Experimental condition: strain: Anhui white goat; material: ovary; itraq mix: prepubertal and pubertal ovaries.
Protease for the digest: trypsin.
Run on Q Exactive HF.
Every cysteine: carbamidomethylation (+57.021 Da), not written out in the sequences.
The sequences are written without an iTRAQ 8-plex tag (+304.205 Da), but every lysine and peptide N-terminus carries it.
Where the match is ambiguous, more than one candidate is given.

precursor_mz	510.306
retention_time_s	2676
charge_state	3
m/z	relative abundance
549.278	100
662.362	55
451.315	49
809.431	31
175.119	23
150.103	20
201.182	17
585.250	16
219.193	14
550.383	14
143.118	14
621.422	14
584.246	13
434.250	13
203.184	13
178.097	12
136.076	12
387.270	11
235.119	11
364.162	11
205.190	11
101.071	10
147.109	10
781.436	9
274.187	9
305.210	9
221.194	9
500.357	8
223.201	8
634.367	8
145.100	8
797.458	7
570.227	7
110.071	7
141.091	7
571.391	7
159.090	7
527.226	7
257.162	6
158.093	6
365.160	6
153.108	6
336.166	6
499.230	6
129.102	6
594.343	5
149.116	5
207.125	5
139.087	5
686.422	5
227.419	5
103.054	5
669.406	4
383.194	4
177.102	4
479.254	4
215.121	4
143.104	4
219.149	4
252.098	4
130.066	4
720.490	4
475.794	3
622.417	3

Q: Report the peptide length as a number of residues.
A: The peptide is 8 residues long.

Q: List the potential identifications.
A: EDIFVAVK, probability 0.99

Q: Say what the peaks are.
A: 451.315 [y1 +K], 550.383 [y2 +V], 621.422 [y3 +A], 720.490 [y4 +V], 434.250 [b1 +E], 549.278 [b2 +D], 662.362 [b3 +I], 809.431 [b4 +F], 634.367 [a3], 781.436 [a4], 305.210 [intact tag]

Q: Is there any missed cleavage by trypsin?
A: No site was missed.

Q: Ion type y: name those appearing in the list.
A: y1, y2, y3 and y4.

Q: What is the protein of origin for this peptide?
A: Beta-1,3-glucosyltransferase (A0A8C2NLH4), residues 253 to 260 (other genes whose proteins hold it: 1).